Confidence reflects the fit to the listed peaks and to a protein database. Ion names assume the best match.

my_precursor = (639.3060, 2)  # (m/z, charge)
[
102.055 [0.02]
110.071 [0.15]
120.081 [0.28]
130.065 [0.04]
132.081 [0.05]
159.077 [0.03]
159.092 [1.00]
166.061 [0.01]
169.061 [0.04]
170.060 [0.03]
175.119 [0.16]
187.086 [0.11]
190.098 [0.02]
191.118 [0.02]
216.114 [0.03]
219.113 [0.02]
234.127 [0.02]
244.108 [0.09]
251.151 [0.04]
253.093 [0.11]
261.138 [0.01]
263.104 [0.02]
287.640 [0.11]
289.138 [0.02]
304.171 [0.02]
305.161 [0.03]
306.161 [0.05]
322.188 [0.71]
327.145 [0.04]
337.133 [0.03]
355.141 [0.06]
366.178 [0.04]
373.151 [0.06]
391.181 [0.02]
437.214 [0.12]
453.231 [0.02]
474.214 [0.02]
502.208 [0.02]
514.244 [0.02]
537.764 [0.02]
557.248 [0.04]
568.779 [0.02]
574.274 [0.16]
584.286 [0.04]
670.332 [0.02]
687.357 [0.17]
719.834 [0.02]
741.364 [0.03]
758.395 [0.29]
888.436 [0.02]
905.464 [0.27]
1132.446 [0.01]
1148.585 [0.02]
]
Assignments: 102.06 (a1); 110.07 (immonium H); 120.08 (immonium F); 159.08 (a2); 159.09 (immonium W); 169.06 (b2-H2O); 175.12 (y1); 191.12 (internal-FA-CO); 216.11 (internal-GW-CO); 219.11 (internal-FA); 244.11 (internal-GW); 251.15 (internal-LH); 253.09 (internal-HD); 263.10 (internal-DF); 305.16 (y2-NH3); 322.19 (y2); 355.14 (b3-H2O); 366.18 (internal-LHD); 373.15 (b3); 437.21 (y3); 453.23 (y7 2+); 502.21 (b4-H2O); 537.76 (y8-NH3 2+); 557.25 (y4-NH3); 574.27 (y4); 670.33 (y5-NH3); 687.36 (y5); 741.36 (y6-NH3); 758.40 (y6); 888.44 (y7-NH3); 905.46 (y7)
Proposed sequence: EGWFALHDFR [0.99]
Formula: C61H80N16O15 | Theoretical neutral mass: 1276.5989 Da | Precursor mass error: -1.1 ppm | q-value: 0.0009 | Measured neutral mass: 1276.597 Da

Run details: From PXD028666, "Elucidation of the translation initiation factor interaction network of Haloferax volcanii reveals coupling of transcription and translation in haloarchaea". Source species: Haloferax volcanii. Conditions of this sample: material: cytoplasmic extract, nickel affinity eluate; extract: His6-tag co-affinity isolation, tryptic digest. Proteins were subjected to digestion with trypsin. These are HCD spectra acquired on LTQ Orbitrap Velos.